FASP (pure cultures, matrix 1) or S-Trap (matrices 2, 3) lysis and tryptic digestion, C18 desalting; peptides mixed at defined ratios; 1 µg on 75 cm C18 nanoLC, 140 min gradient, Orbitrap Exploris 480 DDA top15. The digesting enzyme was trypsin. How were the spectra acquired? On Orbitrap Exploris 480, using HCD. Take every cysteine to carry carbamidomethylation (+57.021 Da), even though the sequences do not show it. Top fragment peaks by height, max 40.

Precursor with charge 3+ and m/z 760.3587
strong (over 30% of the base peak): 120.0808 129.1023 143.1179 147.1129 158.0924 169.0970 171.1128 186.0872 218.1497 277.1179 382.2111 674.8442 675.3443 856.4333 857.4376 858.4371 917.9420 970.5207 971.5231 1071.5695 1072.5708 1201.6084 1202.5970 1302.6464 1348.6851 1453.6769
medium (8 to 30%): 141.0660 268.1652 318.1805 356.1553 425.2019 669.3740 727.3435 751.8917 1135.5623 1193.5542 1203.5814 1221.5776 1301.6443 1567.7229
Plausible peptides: {"NASTAPAVNPYNFQEHIYDK": "tentative", "NASTAPAVNPYNFQEHLYDK": "tentative"}
The sequence fits with Ile and with Leu.
Precursor neutral mass: 2278.054 Da
Fragment ions (top candidate): 120.0808 -> F immonium, 129.1023 -> y1-H2O+, 147.1129 -> y1+, 158.0924 -> a2+, 186.0872 -> b2+, 268.1652 -> PAV internal, 356.1553 -> b4-H2O+, 382.2111 -> PAVN internal, 425.2019 -> y3+, 675.3443 -> y5+, 727.3435 -> y11++, 917.9420 -> y15++, 1193.5542 -> y9+, 1453.6769 -> y11+, 1567.7229 -> y12+